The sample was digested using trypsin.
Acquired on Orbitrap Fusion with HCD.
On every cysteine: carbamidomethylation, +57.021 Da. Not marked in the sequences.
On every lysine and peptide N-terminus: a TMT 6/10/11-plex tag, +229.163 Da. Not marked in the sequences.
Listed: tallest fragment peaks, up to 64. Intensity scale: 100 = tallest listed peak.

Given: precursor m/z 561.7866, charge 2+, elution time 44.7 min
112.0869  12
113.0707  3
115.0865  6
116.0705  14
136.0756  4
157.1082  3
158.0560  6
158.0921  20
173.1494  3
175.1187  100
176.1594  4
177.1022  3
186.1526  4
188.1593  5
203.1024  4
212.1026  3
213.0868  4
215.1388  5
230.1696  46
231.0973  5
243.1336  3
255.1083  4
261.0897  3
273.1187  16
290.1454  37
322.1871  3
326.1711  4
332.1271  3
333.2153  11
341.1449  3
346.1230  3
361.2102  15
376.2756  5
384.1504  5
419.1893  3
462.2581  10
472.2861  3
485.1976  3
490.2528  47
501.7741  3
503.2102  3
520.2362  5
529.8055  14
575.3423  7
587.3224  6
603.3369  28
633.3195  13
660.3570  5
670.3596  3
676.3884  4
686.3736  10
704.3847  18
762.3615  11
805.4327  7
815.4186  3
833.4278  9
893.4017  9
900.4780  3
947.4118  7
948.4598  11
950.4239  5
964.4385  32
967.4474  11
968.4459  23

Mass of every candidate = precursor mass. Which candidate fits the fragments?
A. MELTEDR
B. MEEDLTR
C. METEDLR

MELTEDR, listed as A. b and y ion matches: 12 for A, 6 for B and 6 for C.

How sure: 99%
Peak labels: 112.0869 immonium R-NH3; 157.1082 y1-H2O; 158.0921 y1-NH3; 175.1187 y1; 203.1024 int TE-CO; 213.0868 int TE-H2O; 215.1388 int LT; 230.1696 cleaved tag; 231.0973 int TE; 243.1336 int EL; 273.1187 y2-NH3; 290.1454 y2; 333.2153 a1; 346.1230 int TED; 361.2102 b1; 419.1893 y3; 462.2581 a2; 490.2528 b2; 503.2102 y4-NH3; 520.2362 y4; 575.3423 a3; 603.3369 b3; 633.3195 y5; 676.3884 a4; 686.3736 b4-H2O; 704.3847 b4; 762.3615 y6; 805.4327 a5; 815.4186 b5-H2O; 833.4278 b5; 948.4598 b6